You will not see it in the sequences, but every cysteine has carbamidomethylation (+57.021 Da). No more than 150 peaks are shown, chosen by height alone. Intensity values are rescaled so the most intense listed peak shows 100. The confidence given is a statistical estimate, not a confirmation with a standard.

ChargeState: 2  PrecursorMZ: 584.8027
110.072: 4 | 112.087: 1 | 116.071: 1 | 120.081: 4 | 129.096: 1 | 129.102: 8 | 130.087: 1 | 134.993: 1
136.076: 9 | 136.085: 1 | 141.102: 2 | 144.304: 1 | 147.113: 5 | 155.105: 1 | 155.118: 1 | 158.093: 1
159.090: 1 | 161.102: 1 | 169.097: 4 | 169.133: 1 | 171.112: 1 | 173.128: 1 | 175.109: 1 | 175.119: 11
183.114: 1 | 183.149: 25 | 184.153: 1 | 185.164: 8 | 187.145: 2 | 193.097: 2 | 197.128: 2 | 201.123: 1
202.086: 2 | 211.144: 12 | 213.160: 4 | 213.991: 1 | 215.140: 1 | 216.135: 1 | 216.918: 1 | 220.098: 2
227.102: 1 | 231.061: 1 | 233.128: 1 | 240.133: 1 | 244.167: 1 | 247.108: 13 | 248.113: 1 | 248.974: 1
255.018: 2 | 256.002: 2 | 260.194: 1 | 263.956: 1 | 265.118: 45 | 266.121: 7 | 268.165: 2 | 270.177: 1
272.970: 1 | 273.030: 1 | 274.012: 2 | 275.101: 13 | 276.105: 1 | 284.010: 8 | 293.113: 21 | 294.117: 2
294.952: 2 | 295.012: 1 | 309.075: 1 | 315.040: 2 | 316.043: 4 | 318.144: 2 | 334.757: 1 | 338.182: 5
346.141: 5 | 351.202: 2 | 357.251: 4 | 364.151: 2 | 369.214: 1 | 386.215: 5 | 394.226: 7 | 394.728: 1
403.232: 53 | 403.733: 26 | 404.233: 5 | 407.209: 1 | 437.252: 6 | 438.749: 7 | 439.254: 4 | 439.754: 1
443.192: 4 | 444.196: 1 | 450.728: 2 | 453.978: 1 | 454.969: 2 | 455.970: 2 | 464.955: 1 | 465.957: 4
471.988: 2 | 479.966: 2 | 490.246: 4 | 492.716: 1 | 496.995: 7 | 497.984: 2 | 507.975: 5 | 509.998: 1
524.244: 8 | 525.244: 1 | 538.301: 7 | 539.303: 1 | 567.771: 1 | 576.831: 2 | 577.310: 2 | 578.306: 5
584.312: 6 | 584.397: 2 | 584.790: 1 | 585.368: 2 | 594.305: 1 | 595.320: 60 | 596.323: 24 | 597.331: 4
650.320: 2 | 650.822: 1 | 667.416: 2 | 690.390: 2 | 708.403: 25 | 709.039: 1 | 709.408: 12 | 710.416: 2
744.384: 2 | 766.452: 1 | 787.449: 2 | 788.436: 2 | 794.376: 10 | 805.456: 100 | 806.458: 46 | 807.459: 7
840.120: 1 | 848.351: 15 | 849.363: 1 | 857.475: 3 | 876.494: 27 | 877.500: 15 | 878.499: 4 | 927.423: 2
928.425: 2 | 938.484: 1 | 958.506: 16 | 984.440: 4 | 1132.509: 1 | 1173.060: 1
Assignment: EYAPLGTVYR
Confidence in the match: 0.99
PTMs: none
Molecular formula: C54H81N13O16
Theoretical neutral mass: 1167.5924 Da
Error: -1.3 ppm
Matched intensity: 71%
Bond coverage: 8 of 9
Observed mass: 1167.591 Da
Order not shown by the fragments: E1-Y2
Fragment matches: 805.46 (y7), 595.32 (y5), 403.23 (y7++), 806.46 (y7 isotope), 265.12 (a2), 876.49 (y8), 403.73 (y7++ isotope), 708.40 (y6), 183.15 (int(PL-CO)), 596.32 (y5 isotope), 293.11 (b2), 877.50 (y8 isotope), 275.10 (b2-H2O), 211.14 (int(PL)), 709.41 (y6 isotope), 175.12 (y1), 136.08 (immonium Y), 807.46 (y7 2nd isotope), 266.12 (a2 isotope), 438.75 (y8++), 394.23 (y7-H2O++), 538.30 (y4), 437.25 (y3), 338.18 (y2), 404.23 (y7++ 2nd isotope), 346.14 (b3-H2O), 169.10 (int(AP)), 439.25 (y8++ isotope), 443.19 (b4-H2O), 597.33 (y5 2nd isotope), 878.50 (y8 2nd isotope), 364.15 (b3), 141.10 (int(AP-CO)), 268.17 (int(PLG)), 787.45 (y7-H2O), 294.12 (b2 isotope), 690.39 (y6-H2O), 577.31 (y5-H2O), 788.44 (y7-NH3), 710.42 (y6 2nd isotope), 369.21 (int(PLGT)), 444.20 (b4-H2O isotope), 201.12 (int(TV)), 539.30 (y4 isotope), 394.73 (y7-H2O++ isotope), 276.11 (b2-H2O isotope), 439.75 (y8++ 2nd isotope), 184.15 (int(PL-CO) isotope), 171.11 (int(LG)), 158.09 (y1-NH3), 173.13 (int(TV-CO)), 183.11 (int(TV-H2O)), 112.09 (immonium R-NH3)

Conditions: The biological material was derived from Homo sapiens. Spectra were acquired by HCD fragmentation.